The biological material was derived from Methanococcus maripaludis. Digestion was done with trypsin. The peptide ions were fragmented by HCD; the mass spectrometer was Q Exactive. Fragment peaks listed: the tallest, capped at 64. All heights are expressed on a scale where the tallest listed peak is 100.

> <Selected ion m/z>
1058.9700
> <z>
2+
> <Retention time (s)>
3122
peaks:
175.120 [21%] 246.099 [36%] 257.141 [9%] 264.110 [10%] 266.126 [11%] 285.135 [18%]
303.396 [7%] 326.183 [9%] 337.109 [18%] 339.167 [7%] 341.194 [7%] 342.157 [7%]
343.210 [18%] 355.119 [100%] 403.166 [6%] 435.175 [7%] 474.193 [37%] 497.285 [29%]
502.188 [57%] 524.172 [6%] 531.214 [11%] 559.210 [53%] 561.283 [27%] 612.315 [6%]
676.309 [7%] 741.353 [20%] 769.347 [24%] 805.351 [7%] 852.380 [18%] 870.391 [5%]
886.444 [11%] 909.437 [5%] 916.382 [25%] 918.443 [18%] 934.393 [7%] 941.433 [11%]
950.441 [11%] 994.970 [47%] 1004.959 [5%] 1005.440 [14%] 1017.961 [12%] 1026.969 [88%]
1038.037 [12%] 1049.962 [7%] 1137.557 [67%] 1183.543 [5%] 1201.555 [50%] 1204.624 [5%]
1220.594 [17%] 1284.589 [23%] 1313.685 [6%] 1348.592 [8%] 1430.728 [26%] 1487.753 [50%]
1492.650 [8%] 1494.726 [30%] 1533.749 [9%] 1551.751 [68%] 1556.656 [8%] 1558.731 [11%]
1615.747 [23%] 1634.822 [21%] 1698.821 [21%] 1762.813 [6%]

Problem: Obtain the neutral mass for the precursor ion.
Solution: 2115.925 Da [(m/z − 1.00728) × 2].

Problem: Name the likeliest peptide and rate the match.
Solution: GC(cam)HFGPIM(ox)PVAEEDAM(ox)PAR - confident, 99%

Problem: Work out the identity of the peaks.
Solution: b3 at 355.119, precursor-CH4SO 2+ at 1026.969, y15-CH4SO at 1551.751, y11-CH4SO at 1137.557, b4 at 502.188, b5 at 559.210, y11 at 1201.555, a4 at 474.193, y14-CH4SO at 1494.726, y5-CH4SO at 497.285, y5 at 561.283, b8 at 916.382, b7 at 769.347, y12-CH4SO at 1284.589, y15 at 1615.747, y1 at 175.120, y16-CH4SO at 1698.821, a7 at 741.353, b3-H2O at 337.109, y17-CH4SO 2+ at 918.443, y3 at 343.210, b8-CH4SO at 852.380, y9 at 1005.440, y17 2+ at 950.441, y14 at 1558.731, a5 at 531.214, y17-H2O 2+ at 941.433, y3-NH3 at 326.183, y12 at 1348.592, b14-CH4SO at 1492.650, b14 at 1556.656, precursor-H2O 2+ at 1049.962, y8 at 934.393, y7 at 805.351, y6 at 676.309, int HFG at 342.157, y6-CH4SO at 612.315, y16 at 1762.813, y8-CH4SO at 870.391, b11 at 1183.543

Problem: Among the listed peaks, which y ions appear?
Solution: y1, y3, y5, y6, y7, y8, y9, y11, y12, y14, y15, y16 and y17.

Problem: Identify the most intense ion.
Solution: mz=355.119; ion=b3; description=the first 3 residues (GCH), charge 1+